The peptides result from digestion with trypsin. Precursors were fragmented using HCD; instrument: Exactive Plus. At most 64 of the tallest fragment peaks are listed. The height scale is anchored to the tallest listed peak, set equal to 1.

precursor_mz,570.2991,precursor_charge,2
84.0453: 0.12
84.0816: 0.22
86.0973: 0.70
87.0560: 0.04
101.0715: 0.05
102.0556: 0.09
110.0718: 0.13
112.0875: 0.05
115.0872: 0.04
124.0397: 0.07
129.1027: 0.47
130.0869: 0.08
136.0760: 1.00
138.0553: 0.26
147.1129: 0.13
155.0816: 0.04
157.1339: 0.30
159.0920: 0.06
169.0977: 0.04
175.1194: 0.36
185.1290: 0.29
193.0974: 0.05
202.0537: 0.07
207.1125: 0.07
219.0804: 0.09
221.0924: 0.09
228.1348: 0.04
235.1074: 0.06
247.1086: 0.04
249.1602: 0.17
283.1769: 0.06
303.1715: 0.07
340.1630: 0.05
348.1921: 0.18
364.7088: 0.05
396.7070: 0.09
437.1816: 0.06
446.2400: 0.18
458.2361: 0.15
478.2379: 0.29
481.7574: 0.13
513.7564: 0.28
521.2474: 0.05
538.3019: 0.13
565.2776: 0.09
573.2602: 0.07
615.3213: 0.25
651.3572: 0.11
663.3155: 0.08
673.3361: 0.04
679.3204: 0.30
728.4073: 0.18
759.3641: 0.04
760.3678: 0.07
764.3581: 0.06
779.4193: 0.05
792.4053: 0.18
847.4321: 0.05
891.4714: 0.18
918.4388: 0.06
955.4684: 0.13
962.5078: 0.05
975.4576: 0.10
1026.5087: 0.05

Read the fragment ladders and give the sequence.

In neutral form, the 2+ precursor at m/z 570.2991 has a mass of 1138.584 Da.

y ladder, read from the C-terminal end, beginning with water plus a proton (19.018):
y1 175.1194: +156.1016 = R
y3 437.1816: +262.0622 = perhaps D + M(+15.99), or M + M (order unknown)
y4 565.2776: +128.0960 = K
y5 679.3204: +114.0428 = N
y6 792.4053: +113.0849 = L/I
y7 955.4684: +163.0631 = Y
y8 1026.5087: +71.0403 = A
MH+ - last y ion: 113.08 = L/I

Reading the b ions from the N-terminus, with a proton (1.007) as the start:
b2 185.1290: +184.1217 = perhaps A + L/I (order unknown)
b3 348.1921: +163.0631 = Y

These singly charged ions give only part of the sequence: LAYLNK[262.0622]R. L = Leu or Ile.

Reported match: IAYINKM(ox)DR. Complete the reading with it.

Gap 262.0622 -> M(ox)D (262.062)
The whole peptide comes to 1138.580 Da, against 1138.584 measured.

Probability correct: 0.99
Labelled peaks: imm(K-NH3) at 84.0816; imm(L/I) at 86.0973; imm(N) at 87.0560; imm(R-NH3) at 112.0875; imm(Y) at 136.0760; a2 at 157.1339; y1 at 175.1194; b2 at 185.1290; internal AY-CO at 207.1125; internal IN at 228.1348; internal AY at 235.1074; y5 2+ at 340.1630; b3 at 348.1921; y6-CH4SO 2+ at 364.7088; y6 2+ at 396.7070; y3 at 437.1816; y7-CH4SO 2+ at 446.2400; y7 2+ at 478.2379; y8-CH4SO 2+ at 481.7574; y8 2+ at 513.7564; p-CH4SO 2+ at 538.3019; y4 at 565.2776; y5-CH4SO at 615.3213; y5 at 679.3204; y6-CH4SO at 728.4073; y6 at 792.4053; y7-CH4SO at 891.4714; y7 at 955.4684; y8-CH4SO at 962.5078; y8 at 1026.5087